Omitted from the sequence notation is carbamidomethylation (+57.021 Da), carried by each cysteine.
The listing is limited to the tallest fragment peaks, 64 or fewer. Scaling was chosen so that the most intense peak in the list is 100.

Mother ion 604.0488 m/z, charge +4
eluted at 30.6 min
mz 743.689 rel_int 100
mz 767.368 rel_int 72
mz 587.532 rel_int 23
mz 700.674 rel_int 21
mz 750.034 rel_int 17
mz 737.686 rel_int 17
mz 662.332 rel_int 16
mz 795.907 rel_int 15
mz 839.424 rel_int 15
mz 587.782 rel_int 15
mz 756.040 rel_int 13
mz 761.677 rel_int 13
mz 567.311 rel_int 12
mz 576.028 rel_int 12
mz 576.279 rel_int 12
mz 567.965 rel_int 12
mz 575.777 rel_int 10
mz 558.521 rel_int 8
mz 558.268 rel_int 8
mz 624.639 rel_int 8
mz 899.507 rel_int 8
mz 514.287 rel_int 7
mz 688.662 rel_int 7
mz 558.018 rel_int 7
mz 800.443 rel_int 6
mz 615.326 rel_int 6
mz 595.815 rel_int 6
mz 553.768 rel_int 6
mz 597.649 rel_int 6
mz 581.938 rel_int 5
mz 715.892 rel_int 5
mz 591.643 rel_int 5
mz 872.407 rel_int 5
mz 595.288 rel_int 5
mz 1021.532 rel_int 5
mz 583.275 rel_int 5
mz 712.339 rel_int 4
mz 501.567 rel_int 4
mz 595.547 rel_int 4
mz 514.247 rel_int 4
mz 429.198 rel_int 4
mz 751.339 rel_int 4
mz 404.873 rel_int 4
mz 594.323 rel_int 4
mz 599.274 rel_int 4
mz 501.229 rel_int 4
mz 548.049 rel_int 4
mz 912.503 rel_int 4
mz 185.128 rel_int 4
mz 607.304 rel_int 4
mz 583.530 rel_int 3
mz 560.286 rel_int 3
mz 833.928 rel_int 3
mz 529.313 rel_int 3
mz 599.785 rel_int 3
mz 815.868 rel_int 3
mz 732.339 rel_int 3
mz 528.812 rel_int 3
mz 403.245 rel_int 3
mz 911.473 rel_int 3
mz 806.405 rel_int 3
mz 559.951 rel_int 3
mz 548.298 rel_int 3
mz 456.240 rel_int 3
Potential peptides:
- IAEDIKIECEGKTAKECGSKF | 99%
Precursor error: -0.2 ppm | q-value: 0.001 | Protein: Photosystem I reaction center subunit N, chloroplastic (psaN, Q9AXJ2) | Protein's organism: Chlamydomonas reinhardtii | Precursor neutral mass: 2412.166 Da | Residues whose order the peaks leave open: C9-E10, G11-K12, T13-K20
Assigned peaks:
185.13  b2
404.87  y11^3+
429.20  b4
501.23  y13^3+
501.57  y13^3+ isotope
514.25  y9^2+
558.02  y19^4+
558.27  y19^4+ isotope
558.52  y19^4+ 2nd isotope
575.78  y20^4+
576.03  y20^4+ isotope
576.28  y20^4+ 2nd isotope
581.94  y15^3+
624.64  y16^3+
662.33  y17^3+
700.67  y18^3+
743.69  y19^3+
750.03  b20^3+
751.34  y13^2+
767.37  y20^3+
815.87  y14^2+
872.41  y15^2+
912.50  b8

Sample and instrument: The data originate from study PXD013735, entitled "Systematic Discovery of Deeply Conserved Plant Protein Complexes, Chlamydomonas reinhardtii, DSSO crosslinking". The sample originates from Chlamydomonas reinhardtii. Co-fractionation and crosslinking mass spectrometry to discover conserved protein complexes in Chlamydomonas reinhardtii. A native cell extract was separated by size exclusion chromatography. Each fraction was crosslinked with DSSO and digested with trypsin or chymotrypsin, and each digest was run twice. Conditions of this sample: run type: fraction series; strain: UTEX 90; material: whole-cell native extract; treatment: DSSO crosslinking (0.5 mM, 1 hour); extract: size exclusion chromatography fraction of native extract; fraction: SEC fraction 14. The sample was digested using chymotrypsin. Setup: Orbitrap Fusion Lumos, CID.